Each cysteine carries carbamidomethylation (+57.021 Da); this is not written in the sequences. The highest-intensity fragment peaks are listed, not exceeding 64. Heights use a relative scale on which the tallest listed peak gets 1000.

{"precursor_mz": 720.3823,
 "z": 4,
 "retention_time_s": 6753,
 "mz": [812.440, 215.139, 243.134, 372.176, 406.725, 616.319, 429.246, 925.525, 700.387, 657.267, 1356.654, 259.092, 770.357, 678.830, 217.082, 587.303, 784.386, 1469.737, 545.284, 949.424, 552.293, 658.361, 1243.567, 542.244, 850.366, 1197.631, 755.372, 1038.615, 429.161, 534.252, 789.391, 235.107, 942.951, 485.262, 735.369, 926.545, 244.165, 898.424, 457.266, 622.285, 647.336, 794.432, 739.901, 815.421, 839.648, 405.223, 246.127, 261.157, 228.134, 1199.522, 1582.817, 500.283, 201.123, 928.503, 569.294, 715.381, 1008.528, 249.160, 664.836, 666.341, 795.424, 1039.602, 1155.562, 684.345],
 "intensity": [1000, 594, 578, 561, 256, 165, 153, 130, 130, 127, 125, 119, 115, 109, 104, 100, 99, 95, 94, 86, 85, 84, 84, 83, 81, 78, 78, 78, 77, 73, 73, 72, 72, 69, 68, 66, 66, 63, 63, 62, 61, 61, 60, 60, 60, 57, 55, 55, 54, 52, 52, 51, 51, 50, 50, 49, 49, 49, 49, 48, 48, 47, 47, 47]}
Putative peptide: IEEIPSDEIDLKTDEILIPVAHFNK
Estimated probability: 90%
Other candidates: nothing close
Mass error: -0.4 ppm
Cleavages seen: 10 of 24
Source protein: Ubiquitin carboxyl-terminal hydrolase 7 (NEMVEDRAFT_v1g172482, A7SNG8)
Precursor neutral mass: 2877.500 Da
Order taken from the database: I1-E2, P5-I16, H22-F23, N24-K25
Marked peaks:
| m/z | ion |
|---|---|
| 261.157 | y2 |
| 545.284 | y4 |
| 616.319 | y5 |
| 715.381 | y6 |
| 812.440 | y7 |
| 406.725 | y7²⁺ |
| 925.525 | y8 |
| 1038.615 | y9 |
| 1197.631 | y21²⁺ |
| 243.134 | b2 |
| 372.176 | b3 |
| 485.262 | b4 |
| 795.424 | y7-NH3 |
| 739.901 | y13-H2O²⁺ |
| 215.139 | a2 |
| 457.266 | a4 |
| 217.082 | internal TD |
| 259.092 | internal EE |
| 405.223 | internal PVAH |
| 429.161 | internal PSDE |
| 542.244 | internal PSDEI |
| 552.293 | internal PVAHF |
Probable second peptide in the scan: AVTDSINTLLNACMSAAPGQK [z=3] - y4 429.246, y5 500.283, b6 587.303, y8 789.391, y9 949.424

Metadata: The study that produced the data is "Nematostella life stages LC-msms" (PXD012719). The sample was taken from Nematostella vectensis. The proteins underwent trypsin digestion. Mass spectrometer Q Exactive, fragmentation HCD.